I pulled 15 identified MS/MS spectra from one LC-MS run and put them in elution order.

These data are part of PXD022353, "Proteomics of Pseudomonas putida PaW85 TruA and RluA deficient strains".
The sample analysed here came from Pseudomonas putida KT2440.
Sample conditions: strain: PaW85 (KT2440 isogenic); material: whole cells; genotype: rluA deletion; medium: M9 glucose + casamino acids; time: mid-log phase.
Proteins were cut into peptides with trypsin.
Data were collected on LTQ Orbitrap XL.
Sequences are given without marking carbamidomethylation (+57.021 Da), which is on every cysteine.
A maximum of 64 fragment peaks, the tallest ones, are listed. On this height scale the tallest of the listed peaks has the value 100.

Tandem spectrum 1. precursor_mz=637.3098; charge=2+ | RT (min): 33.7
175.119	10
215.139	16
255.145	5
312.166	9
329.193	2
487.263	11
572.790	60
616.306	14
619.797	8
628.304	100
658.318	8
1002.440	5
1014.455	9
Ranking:
* ELGSRDESAGPR	firm, 99%
Modified residues: none; Theoretical neutral mass: 1272.6058 Da; Precursor error: -0.6 ppm; Bond coverage: 5 of 11; Source protein: Poly(A) polymerase I (pcnB, Q88DX1)
Peak identities: 175.119 y1, 215.139 a2, 255.145 y2-NH3, 312.166 y3-NH3, 329.193 y3, 487.263 y5, 572.790 y11²⁺, 616.306 y6, 628.304 prec-H2O²⁺, 658.318 b6, 1014.455 y10-NH3

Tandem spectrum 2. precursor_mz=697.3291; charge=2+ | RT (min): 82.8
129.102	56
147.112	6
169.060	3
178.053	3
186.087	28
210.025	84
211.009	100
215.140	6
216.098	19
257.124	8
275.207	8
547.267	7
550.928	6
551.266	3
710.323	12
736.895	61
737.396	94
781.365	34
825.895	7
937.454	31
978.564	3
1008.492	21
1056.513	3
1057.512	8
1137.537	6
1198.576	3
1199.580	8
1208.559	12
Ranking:
* GQAEAGVAYGMSPR	firm, 99%
Modified residues: none; Theoretical neutral mass: 1392.6456 Da; Precursor error: -1.4 ppm; Bond coverage: 7 of 13; Source protein: Histidine / lysine / arginine / ornithine ABC transporter-permease subunit (hisQ, Q88EH8)
Peak identities: 169.060 b2-NH3, 186.087 b2, 257.124 b3, 547.267 y5, 710.323 y6, 781.365 y7, 937.454 y9, 1008.492 y10, 1137.537 y11

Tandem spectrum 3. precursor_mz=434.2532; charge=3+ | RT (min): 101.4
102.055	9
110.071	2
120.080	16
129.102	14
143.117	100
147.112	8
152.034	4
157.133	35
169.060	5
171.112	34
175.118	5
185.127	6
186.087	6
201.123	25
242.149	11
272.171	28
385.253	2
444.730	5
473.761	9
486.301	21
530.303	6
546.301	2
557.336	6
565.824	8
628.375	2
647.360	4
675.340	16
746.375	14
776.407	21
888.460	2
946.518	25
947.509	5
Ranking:
* AVALGIEDAVSKK	firm, 99%
Modified residues: none; Theoretical neutral mass: 1299.7398 Da; Precursor error: -1.6 ppm; Bond coverage: 6 of 12; Source protein: Peptidyl-prolyl cis-trans isomerase (fklB-II, Q88M60)
Peak identities: 102.055 E immonium, 129.102 y1-H2O, 143.117 a2, 147.112 y1, 157.133 int(AL-CO), 171.112 b2, 185.127 int(AL), 242.149 b3, 473.761 y9²⁺, 530.303 y10²⁺, 565.824 y11²⁺, 647.360 y6, 776.407 y7, 946.518 y9
Probably mixed in: FRELEAATIPR/3 at m/z 434.91, with 175.118 y1, 272.171 y2, 385.253 y3, 486.301 y4, 546.301 b4, 557.336 y5, 628.375 y6, 675.340 b5, 746.375 b6

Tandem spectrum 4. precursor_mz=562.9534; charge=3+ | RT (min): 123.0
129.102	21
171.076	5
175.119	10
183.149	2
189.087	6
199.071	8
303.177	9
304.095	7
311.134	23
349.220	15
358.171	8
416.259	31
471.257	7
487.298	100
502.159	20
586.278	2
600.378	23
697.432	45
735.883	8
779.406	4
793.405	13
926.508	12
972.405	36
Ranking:
* ESGMDLKNDPLALQR	firm, 99%
Modified residues: none; Theoretical neutral mass: 1685.8407 Da; Precursor error: -1.4 ppm; Bond coverage: 9 of 14; Source protein: Chaperone protein DnaK (dnaK, Q88DU2)
Peak identities: 175.119 y1, 189.087 a2, 199.071 b2-H2O, 303.177 y2, 304.095 int(GMD), 349.220 y6²⁺, 358.171 int(KND), 416.259 y3, 471.257 int(DLKN), 487.298 y4, 502.159 b5-H2O, 600.378 y5, 697.432 y6, 735.883 y13²⁺, 779.406 y14²⁺, 926.508 y8, 972.405 b9-H2O

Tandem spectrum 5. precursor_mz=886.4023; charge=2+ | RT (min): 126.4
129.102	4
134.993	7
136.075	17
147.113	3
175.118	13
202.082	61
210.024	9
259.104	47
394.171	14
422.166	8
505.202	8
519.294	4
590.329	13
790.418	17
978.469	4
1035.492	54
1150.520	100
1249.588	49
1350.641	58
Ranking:
* NSGYTVDGGMAEACIVK	firm, 99%
Modified residues: only the fixed ones; Theoretical neutral mass: 1770.7917 Da; Precursor error: -0.9 ppm; Bond coverage: 11 of 16; Source protein: alcohol dehydrogenase (adhP, Q88G86)
Peak identities: 129.102 y1-H2O, 136.075 Y immonium, 147.113 y1, 202.082 b2, 259.104 b3, 394.171 a4, 422.166 b4, 505.202 b5-H2O, 519.294 y4, 590.329 y5, 790.418 y7, 978.469 y9, 1035.492 y10, 1150.520 y11, 1249.588 y12, 1350.641 y13

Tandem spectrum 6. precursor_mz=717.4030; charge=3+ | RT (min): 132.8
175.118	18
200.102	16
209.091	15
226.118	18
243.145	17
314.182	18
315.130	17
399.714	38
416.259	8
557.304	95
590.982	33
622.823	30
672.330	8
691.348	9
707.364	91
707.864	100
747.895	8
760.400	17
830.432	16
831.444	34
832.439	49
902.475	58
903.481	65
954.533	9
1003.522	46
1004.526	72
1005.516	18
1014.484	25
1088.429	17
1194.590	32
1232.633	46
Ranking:
* NKAAILVANKIDNIDPDVAR	good, 90%
Modified residues: none; Theoretical neutral mass: 2149.1855 Da; Precursor error: +0.8 ppm; Bond coverage: 6 of 19; Source protein: GTPase Der (der, Q88PJ3)
Peak identities: 175.118 y1, 226.118 b2-NH3, 243.145 b2, 314.182 b3, 557.304 y5, 672.330 y6, 954.533 y18²⁺, 1014.484 y9

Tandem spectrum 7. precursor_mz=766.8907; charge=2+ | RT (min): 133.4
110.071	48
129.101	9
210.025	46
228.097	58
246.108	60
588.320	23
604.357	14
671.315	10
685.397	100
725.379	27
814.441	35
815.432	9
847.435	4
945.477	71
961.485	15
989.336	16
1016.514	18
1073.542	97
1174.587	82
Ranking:
* SSALTGAMEPAAALSR	good, 90%
Modified residues: none; Theoretical neutral mass: 1531.7664 Da; Precursor error: +0.3 ppm; Bond coverage: 7 of 15; Source protein: Outer membrane ferripyoverdine receptor FpvA, TonB-dependent (fpvA, Q88F81)
Peak identities: 228.097 b3-H2O, 246.108 b3, 685.397 y7, 814.441 y8, 945.477 y9, 1016.514 y10, 1073.542 y11, 1174.587 y12

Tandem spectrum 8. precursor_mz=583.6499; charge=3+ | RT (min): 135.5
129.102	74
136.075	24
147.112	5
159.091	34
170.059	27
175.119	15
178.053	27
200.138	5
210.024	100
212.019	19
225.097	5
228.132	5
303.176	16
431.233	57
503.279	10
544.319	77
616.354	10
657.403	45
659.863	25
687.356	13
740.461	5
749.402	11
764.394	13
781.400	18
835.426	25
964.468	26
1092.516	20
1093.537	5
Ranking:
* TTRELYAEQLIQAGR	firm, 99%
Modified residues: none; Theoretical neutral mass: 1747.9217 Da; Precursor error: +3.5 ppm; Bond coverage: 8 of 14; Source protein: 2-oxoglutarate dehydrogenase E1 component (sucA, Q88FA9)
Peak identities: 136.075 Y immonium, 175.119 y1, 303.176 y3, 431.233 y4, 544.319 y5, 657.403 y6, 659.863 b11²⁺, 687.356 y12-NH3²⁺, 764.394 b6, 835.426 b7, 964.468 b8, 1092.516 b9

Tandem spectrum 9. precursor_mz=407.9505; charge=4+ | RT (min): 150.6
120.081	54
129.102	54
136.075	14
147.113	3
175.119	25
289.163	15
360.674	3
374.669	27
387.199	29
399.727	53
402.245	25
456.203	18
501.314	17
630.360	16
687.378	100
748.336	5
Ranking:
* RCFFHYIAFPDR	good, 90%
Modified residues: only the fixed ones; Theoretical neutral mass: 1627.7718 Da; Precursor error: +0.7 ppm; Bond coverage: 4 of 11; Source protein: ATPase, AAA family (PP_4573, Q88E93)
Peak identities: 120.081 F immonium, 136.075 Y immonium, 175.119 y1, 374.669 b5²⁺, 387.199 y3, 456.203 b6²⁺, 748.336 b5

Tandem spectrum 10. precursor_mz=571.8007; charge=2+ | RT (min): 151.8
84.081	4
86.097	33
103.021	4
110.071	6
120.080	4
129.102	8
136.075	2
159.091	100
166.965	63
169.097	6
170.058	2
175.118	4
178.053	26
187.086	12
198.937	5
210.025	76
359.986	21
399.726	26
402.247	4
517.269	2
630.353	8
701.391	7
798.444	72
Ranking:
* SAWPAIDLNR	firm, 99%
Modified residues: none; Theoretical neutral mass: 1141.5880 Da; Precursor error: -1.0 ppm; Bond coverage: 6 of 9; Source protein: 1,6-anhydro-N-acetylmuramyl-L-alanine amidase AmpD (ampD, Q88PQ9)
Peak identities: 86.097 L/I immonium, 159.091 W immonium, 169.097 int(PA), 175.118 y1, 399.726 y7²⁺, 402.247 y3, 517.269 y4, 630.353 y5, 701.391 y6, 798.444 y7

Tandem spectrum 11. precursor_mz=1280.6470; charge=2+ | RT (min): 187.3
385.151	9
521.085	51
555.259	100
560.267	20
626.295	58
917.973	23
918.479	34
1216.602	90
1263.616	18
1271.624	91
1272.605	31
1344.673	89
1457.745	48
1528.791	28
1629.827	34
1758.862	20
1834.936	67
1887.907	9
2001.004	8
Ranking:
* ATKGSDIEETALQTNLEAAEEIAR	good, 90%
Modified residues: none; Theoretical neutral mass: 2559.2664 Da; Precursor error: +5.1 ppm; Bond coverage: 8 of 23; Source protein: Ribonuclease E (rne, Q88LM4)
Peak identities: 560.267 b6, 1216.602 b12, 1271.624 prec-H2O²⁺, 1344.673 b13, 1457.745 y13, 1528.791 y14, 1629.827 y15, 1758.862 y16, 1887.907 y17, 2001.004 y18

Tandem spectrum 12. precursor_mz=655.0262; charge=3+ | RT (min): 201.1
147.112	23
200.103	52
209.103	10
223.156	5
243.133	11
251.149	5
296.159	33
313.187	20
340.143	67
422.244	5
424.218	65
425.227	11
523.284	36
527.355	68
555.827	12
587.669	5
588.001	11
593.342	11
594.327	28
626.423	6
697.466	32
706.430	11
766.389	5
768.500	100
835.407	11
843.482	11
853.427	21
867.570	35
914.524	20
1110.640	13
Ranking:
* MAHIELASPVAHIWFLK	firm, 99%
Modified residues: none; Theoretical neutral mass: 1962.0550 Da; Precursor error: +0.9 ppm; Bond coverage: 9 of 16; Source protein: DNA-directed RNA polymerase subunit beta' (rpoC, Q88QP1)
Peak identities: 147.112 y1, 340.143 b3, 422.244 y6²⁺, 555.827 y9²⁺, 587.669 y15³⁺, 593.342 y4, 706.430 y5, 766.389 b7, 835.407 b8-H2O, 843.482 y6, 853.427 b8, 914.524 y7, 1110.640 y9

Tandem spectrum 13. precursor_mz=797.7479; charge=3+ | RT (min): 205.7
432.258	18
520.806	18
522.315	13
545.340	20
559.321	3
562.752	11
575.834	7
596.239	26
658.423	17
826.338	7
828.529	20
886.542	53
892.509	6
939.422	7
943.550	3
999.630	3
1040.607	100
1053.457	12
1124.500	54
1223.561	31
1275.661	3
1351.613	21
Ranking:
* [Gln->pyro-Glu]-QGEEYVHINAVQPDGLLLGVTR	firm, 99%
Modified residues: cyclisation to pyroglutamate on the N-terminus; Theoretical neutral mass: 2390.2230 Da; Precursor error: -0.5 ppm; Bond coverage: 11 of 21; Source protein: LPS export ABC transporter permease LptG (PP_0983, Q88P70)
Peak identities: 432.258 y4, 520.806 y10²⁺, 545.340 y5, 562.752 b10²⁺, 575.834 y11-H2O²⁺, 658.423 y6, 826.338 b7, 828.529 y8, 892.509 y17-H2O²⁺, 939.422 b8, 943.550 y9, 1040.607 y10, 1053.457 b9, 1124.500 b10, 1223.561 b11, 1351.613 b12

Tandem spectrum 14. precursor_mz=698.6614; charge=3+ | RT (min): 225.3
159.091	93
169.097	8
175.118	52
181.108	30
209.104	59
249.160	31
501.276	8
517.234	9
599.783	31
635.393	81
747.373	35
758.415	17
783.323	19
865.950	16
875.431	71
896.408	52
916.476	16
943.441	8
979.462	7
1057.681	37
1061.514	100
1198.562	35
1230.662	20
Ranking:
* HADSWWLHWQSWLGER	good, 90%
Modified residues: none; Theoretical neutral mass: 2092.9656 Da; Precursor error: -1.6 ppm; Bond coverage: 7 of 15; Source protein: Poly(3-hydroxyalkanoate) polymerase 1 (phaA, Q88D25)
Peak identities: 159.091 W immonium, 175.118 y1, 181.108 a2, 209.104 b2, 517.234 b8²⁺, 599.783 y9²⁺, 747.373 y6, 783.323 b6, 875.431 y7, 896.408 b7, 943.441 y14²⁺, 1061.514 y8, 1198.562 y9

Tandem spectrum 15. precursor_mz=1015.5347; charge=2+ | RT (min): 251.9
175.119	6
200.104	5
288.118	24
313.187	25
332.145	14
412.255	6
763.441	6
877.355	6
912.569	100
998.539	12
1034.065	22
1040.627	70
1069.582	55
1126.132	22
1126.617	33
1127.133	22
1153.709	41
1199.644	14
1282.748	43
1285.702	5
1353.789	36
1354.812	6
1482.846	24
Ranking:
* TADLM[Oxidation]EAEIQPLMGLLIR	good, 90%
Modified residues: oxidation on M5; Theoretical neutral mass: 2029.0588 Da; Precursor error: -1.9 ppm; Bond coverage: 7 of 17; Source protein: Bifunctional protein PutA (putA, Q88D80)
Peak identities: 175.119 y1, 288.118 b3, 877.355 b8, 912.569 y8, 1040.627 y9, 1153.709 y10, 1282.748 y11, 1353.789 y12